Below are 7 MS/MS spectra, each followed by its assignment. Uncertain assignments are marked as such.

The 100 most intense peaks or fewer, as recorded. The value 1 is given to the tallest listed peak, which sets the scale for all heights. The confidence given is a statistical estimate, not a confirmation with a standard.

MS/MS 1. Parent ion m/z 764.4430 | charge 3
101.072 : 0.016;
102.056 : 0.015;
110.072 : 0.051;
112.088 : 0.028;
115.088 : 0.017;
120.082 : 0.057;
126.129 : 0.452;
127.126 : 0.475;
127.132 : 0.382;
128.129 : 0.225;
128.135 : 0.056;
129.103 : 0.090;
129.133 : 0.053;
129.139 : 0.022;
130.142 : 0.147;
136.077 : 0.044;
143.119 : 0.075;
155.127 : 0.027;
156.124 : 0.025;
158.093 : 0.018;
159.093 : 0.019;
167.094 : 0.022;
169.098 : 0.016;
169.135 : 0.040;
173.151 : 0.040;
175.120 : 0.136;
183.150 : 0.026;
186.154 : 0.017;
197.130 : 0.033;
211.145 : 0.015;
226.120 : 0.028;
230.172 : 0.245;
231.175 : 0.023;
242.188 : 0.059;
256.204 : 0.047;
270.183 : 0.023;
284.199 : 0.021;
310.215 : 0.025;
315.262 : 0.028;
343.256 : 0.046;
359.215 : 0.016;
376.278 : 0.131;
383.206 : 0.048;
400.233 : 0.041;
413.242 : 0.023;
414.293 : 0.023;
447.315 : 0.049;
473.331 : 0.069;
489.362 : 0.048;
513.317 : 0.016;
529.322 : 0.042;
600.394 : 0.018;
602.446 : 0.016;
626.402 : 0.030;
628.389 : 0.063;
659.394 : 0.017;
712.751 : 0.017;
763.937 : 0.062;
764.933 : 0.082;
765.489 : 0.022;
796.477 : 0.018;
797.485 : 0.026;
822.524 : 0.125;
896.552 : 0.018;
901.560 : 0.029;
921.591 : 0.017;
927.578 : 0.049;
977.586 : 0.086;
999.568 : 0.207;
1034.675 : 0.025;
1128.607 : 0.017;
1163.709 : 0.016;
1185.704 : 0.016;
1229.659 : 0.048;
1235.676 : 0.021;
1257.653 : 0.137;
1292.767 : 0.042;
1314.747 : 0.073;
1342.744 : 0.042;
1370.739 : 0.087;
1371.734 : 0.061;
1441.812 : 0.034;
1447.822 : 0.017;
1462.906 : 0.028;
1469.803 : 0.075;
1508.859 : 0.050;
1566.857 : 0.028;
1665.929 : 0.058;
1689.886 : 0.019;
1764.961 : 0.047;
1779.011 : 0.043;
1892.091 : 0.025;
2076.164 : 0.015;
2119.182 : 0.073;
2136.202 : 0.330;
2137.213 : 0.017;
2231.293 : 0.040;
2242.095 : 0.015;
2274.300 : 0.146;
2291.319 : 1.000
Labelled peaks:
ion	m/z
y1	175.120
y3	400.233
y4	513.317
y5	626.402
y7	822.524
y8	921.591
y9	1034.675
y10	1163.709
y11	1292.767
b5	999.568
b6	1128.607
b7	1257.653
b8	1370.739
b9	1469.803
b10	1566.857
b11	1665.929
b12	1779.011
b13	1892.091
y1-NH3	158.093
y3-NH3	383.206
a7	1229.659
a8	1342.744
a9	1441.812
precursor	2291.319
internal IVP	310.215
Imm-Q	101.072
Imm-E	102.056
Imm-R-NH3	112.088
Imm-F	120.082
whole tag	230.172
reporter ion	126.129
reporter ion	127.126
reporter ion	127.132
reporter ion	128.129
reporter ion	128.135
reporter ion	129.133
reporter ion	129.139
reporter ion	130.142
whole tag M+1	231.175
b8 M+1	1371.734
ID: (tmt)-AGK(tmt)FDEEIVPVLIPQR with a sodium ion in place of a proton (+21.982 Da); the site is not settled - 90%
Measured neutral mass: 2290.307 Da

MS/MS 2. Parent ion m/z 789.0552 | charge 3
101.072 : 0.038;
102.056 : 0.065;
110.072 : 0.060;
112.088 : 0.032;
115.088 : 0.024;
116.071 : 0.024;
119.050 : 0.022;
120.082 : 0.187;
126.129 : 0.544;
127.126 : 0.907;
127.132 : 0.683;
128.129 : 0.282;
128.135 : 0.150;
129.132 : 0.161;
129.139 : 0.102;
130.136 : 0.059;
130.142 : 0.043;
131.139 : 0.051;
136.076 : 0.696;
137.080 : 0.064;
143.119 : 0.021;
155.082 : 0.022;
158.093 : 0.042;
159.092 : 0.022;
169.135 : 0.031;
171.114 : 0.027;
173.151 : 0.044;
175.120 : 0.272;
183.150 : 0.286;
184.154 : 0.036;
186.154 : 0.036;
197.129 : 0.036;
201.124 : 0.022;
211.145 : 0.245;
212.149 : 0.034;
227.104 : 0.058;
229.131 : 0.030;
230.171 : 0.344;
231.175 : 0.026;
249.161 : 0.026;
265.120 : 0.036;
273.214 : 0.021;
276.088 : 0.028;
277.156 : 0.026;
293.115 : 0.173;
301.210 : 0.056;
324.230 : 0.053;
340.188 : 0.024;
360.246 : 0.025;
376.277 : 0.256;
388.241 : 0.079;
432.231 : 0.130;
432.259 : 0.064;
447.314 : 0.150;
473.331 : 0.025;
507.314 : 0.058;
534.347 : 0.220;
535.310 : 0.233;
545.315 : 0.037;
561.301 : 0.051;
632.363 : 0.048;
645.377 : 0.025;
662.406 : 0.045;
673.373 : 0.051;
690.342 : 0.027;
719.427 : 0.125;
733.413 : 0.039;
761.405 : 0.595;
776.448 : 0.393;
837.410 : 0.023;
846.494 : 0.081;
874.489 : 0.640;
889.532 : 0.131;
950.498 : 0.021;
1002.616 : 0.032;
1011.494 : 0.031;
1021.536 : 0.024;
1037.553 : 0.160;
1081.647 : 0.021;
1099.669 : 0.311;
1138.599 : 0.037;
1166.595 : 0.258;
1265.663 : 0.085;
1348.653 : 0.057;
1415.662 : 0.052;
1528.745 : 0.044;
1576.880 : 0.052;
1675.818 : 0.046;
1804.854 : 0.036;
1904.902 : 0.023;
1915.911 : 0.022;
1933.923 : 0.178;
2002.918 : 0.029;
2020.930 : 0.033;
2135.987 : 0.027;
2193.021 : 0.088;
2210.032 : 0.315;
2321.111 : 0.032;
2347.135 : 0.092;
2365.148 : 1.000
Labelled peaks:
ion	m/z
y1	175.120
y4	432.259
y5	561.301
y6	690.342
y7	837.410
y8	950.498
y9	1021.536
b2	432.231
b3	545.315
b4	673.373
b11	1415.662
b12	1528.745
b13	1675.818
b14	1804.854
b15	1933.923
b16	2020.930
y1-NH3	158.093
y2-NH3	229.131
b15-H2O	1915.911
b16-H2O	2002.918
a4	645.377
precursor	2365.148
Imm-Q	101.072
Imm-E	102.056
Imm-R-NH3	112.088
Imm-F	120.082
whole tag	230.171
reporter ion	126.129
reporter ion	127.126
reporter ion	127.132
reporter ion	128.129
reporter ion	128.135
reporter ion	129.132
reporter ion	129.139
reporter ion	130.136
reporter ion	130.142
reporter ion	131.139
whole tag M+1	231.175
ID: (tmt)-SDLQTNESFAALFEESVAR with a sodium ion in place of a proton (+21.982 Da); the site is not settled - 40%
Measured neutral mass: 2364.144 Da

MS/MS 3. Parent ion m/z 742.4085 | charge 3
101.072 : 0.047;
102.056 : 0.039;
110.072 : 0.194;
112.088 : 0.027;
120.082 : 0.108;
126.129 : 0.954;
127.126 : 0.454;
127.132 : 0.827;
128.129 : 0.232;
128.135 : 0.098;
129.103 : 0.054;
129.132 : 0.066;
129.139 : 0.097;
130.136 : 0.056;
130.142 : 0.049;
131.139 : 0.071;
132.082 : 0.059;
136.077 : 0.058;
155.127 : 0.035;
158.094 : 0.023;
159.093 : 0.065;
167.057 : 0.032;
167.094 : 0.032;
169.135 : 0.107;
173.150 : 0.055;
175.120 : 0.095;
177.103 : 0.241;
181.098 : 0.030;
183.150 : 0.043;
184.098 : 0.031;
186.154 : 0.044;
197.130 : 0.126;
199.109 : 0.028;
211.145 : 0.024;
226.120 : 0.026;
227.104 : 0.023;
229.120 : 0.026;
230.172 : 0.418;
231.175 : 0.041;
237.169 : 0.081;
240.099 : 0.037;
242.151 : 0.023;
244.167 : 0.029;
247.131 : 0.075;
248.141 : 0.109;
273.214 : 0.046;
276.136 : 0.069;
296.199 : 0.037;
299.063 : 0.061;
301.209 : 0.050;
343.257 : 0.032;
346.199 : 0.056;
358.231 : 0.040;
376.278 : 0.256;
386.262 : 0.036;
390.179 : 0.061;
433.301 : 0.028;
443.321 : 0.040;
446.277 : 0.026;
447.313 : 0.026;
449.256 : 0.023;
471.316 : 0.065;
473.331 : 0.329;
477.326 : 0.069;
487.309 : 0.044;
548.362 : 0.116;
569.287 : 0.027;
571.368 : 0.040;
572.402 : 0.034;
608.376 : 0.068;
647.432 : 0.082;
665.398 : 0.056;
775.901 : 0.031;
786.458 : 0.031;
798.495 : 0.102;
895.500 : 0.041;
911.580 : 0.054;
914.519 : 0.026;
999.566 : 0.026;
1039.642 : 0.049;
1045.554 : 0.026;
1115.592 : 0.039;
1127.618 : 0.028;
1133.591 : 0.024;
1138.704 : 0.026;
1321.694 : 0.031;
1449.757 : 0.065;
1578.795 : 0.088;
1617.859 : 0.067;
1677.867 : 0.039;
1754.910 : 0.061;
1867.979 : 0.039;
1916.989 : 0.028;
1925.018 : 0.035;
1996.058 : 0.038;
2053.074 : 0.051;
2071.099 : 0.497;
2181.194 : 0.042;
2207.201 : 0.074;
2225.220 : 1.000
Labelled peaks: none
ID: no peptide assigned
Measured neutral mass: 2224.204 Da

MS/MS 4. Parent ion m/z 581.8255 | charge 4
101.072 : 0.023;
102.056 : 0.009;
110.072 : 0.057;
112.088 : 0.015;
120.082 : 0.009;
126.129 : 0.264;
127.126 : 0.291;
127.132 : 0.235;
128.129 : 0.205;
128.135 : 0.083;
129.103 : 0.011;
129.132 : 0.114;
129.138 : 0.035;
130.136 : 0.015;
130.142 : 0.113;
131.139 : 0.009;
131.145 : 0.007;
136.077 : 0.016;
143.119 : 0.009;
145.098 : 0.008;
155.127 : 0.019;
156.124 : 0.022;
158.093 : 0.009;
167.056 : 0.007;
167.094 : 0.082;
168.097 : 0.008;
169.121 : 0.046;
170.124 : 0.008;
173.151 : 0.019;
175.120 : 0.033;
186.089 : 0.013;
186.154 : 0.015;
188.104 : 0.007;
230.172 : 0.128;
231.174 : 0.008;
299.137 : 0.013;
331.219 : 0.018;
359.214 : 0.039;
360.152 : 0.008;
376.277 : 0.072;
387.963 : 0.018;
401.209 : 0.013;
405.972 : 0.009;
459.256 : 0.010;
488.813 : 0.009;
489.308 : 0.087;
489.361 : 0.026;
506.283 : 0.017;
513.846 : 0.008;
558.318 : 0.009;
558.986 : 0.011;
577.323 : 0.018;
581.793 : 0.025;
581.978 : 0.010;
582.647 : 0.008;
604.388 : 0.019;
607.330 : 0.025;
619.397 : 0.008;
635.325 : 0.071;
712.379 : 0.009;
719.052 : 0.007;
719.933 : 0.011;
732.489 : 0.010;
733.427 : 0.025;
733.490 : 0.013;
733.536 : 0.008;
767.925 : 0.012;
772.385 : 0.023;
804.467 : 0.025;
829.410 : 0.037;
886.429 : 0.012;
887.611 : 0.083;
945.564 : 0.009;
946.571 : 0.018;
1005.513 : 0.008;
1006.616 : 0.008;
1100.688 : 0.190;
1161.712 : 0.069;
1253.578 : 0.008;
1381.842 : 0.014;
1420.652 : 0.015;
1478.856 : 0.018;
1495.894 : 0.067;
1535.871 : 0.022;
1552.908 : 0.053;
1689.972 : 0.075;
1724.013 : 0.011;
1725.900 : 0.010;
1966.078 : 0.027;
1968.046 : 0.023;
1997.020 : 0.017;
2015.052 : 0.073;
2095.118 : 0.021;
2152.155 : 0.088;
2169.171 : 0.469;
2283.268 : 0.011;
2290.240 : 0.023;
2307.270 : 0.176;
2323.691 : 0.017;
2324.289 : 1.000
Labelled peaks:
ion	m/z
y1	376.277
y2	733.536
y4	887.611
y6^2	619.397
y8	1381.842
y9	1495.894
y10	1552.908
y11	1689.972
y13	1966.078
b1	359.214
b2	506.283
b3	635.325
b4	772.385
b5	829.410
y5-NH3^2	513.846
y9-NH3	1478.856
b10-NH3	1420.652
a1	331.219
a3	607.330
precursor-H2O^4	577.323
precursor	2324.289
Imm-E	102.056
Imm-H	110.072
Imm-R-NH3	112.088
Imm-F	120.082
whole tag	230.172
reporter ion	126.129
reporter ion	127.126
reporter ion	127.132
reporter ion	128.129
reporter ion	128.135
reporter ion	129.132
reporter ion	129.138
reporter ion	130.136
reporter ion	130.142
reporter ion	131.139
reporter ion	131.145
whole tag M+1	231.174
ID: (tmt)-EFEHGNSGH(cam)RPGK(tmt)K(tmt) - 55%; else (tmt)-EFEH(cam)GNSGHRPGK(tmt)K(tmt) - 15%
Localization is not certain.
Measured neutral mass: 2323.273 Da

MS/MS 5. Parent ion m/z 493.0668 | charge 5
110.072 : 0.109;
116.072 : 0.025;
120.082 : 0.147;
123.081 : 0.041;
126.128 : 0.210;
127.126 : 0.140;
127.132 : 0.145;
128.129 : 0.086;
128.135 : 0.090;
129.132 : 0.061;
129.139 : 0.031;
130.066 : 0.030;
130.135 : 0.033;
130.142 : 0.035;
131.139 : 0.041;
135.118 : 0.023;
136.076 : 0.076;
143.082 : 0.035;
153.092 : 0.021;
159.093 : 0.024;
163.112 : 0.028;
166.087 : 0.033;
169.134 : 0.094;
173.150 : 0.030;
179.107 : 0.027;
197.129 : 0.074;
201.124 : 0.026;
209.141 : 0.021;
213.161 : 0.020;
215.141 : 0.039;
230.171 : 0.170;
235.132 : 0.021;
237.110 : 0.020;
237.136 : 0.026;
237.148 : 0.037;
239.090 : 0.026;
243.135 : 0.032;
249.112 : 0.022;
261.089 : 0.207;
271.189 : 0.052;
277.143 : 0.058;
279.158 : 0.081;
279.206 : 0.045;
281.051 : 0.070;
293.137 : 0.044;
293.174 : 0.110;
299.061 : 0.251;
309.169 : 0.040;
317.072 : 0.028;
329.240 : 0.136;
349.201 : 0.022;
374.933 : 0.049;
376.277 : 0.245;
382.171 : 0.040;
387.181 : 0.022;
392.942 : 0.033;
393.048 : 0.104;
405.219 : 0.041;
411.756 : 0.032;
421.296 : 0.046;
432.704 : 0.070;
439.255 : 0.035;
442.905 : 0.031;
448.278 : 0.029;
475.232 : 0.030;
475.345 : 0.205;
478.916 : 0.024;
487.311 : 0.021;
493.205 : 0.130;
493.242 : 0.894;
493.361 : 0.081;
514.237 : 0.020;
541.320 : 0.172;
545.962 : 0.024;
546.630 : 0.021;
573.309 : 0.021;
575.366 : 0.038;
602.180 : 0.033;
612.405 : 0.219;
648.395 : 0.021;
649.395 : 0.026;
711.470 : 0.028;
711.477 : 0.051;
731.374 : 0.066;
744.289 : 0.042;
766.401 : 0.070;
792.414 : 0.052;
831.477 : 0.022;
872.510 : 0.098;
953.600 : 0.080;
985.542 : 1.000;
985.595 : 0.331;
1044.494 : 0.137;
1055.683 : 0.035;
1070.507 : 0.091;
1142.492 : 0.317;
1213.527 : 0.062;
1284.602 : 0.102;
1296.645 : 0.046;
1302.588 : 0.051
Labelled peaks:
ion	m/z
y1	376.277
y2	475.345
y3	612.405
y4	711.470
y6	953.600
y8^2	575.366
b1	329.240
b3	541.320
b8	1142.492
b9	1213.527
y5-H2O^2	411.756
internal PVIE	439.255
Imm-H	110.072
Imm-Y	136.076
whole tag	230.171
reporter ion	126.128
reporter ion	127.126
reporter ion	127.132
reporter ion	128.129
reporter ion	128.135
reporter ion	129.132
reporter ion	129.139
reporter ion	130.135
reporter ion	130.142
reporter ion	131.139
ID: (tmt)-VPDIGDYDAVPVIEVHVK(tmt) + a calcium ion in place of two protons (+37.947 Da) (site open) - 90%
Measured neutral mass: 2460.298 Da

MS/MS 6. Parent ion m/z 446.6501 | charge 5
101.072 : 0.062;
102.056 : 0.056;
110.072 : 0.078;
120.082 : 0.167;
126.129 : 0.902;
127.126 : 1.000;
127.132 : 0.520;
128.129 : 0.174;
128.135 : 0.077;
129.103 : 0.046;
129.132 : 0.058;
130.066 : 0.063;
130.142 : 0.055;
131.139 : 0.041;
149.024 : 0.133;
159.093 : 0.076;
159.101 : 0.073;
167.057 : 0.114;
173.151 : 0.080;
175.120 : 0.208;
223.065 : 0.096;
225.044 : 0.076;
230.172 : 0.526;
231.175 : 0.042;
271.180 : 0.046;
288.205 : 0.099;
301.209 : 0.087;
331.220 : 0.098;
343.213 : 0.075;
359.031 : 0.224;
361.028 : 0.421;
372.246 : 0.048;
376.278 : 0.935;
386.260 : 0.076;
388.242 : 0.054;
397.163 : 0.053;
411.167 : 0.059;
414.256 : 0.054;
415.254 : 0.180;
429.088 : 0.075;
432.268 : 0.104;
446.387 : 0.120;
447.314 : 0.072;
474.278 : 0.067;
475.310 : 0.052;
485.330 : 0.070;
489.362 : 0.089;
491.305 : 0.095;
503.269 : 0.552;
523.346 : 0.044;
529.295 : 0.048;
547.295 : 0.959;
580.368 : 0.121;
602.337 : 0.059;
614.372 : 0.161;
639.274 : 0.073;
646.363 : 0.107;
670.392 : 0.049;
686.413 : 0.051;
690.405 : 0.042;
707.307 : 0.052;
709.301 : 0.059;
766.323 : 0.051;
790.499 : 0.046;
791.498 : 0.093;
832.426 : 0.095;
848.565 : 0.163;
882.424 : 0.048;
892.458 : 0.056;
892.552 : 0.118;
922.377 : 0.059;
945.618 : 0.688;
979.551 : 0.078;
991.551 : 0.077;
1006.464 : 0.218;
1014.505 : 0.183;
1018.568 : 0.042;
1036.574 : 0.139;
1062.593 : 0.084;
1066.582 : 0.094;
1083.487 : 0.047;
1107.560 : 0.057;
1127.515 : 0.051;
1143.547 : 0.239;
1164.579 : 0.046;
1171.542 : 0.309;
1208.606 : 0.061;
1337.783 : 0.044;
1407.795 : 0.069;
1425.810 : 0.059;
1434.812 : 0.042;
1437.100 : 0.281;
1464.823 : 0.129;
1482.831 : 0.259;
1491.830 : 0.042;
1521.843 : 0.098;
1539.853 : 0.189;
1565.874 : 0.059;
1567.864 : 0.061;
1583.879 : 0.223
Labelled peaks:
ion	m/z
y1	376.278
y2	491.305
y3	848.565
y4	945.618
y8	1425.810
y9	1482.831
y10	1583.879
b1	331.220
b2	432.268
b3	547.295
b4	646.363
b9	1171.542
y2-NH3	474.278
y8-H2O	1407.795
y9-H2O	1464.823
y10-H2O	1565.874
b2-H2O	414.256
a9	1143.547
whole tag	230.172
reporter ion	126.129
reporter ion	127.126
reporter ion	127.132
reporter ion	128.129
reporter ion	128.135
reporter ion	129.132
reporter ion	130.142
reporter ion	131.139
whole tag M+1	231.175
ID: (tmt)-TTDVTGSIELPK(tmt)DK(tmt) plus a calcium ion in place of two protons (+37.947 Da), site not determined - 90%
Measured neutral mass: 2228.214 Da

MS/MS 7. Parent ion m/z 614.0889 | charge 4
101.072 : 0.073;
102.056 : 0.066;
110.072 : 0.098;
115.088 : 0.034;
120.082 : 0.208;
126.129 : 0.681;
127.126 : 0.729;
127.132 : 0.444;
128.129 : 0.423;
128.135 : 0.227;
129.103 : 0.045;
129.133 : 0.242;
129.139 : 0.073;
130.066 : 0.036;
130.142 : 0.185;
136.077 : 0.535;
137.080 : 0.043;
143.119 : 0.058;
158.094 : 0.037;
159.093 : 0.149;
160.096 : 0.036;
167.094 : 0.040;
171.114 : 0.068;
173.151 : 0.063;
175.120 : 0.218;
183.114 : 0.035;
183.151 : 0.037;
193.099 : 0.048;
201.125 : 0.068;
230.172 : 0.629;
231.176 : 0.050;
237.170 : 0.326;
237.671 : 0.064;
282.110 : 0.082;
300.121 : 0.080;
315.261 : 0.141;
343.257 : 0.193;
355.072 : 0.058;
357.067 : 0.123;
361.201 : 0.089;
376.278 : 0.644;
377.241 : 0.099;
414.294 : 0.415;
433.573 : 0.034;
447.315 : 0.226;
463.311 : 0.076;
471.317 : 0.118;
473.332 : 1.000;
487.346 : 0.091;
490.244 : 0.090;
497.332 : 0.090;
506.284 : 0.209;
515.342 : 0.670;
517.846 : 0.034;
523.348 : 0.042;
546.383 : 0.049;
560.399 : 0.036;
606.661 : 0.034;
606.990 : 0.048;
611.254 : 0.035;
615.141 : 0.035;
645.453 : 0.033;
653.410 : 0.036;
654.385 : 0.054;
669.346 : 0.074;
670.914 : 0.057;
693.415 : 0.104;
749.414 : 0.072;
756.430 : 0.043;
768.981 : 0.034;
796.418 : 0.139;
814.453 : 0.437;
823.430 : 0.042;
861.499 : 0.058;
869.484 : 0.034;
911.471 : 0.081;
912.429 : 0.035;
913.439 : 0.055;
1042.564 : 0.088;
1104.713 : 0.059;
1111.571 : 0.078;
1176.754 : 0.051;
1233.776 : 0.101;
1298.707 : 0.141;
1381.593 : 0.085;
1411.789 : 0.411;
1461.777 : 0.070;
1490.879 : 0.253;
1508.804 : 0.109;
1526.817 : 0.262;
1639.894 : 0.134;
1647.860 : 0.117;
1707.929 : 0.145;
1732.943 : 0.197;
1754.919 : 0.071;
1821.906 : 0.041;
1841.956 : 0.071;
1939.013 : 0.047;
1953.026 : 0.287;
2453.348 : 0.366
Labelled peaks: none
ID: unidentified
Measured neutral mass: 2452.326 Da

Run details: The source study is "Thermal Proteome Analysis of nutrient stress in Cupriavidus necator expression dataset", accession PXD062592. The sample was obtained from Cupriavidus necator H16. Protease used: trypsin. The data come from Q Exactive. Fragment m/z values are singly charged equivalents where a charge could be assigned, and as recorded otherwise.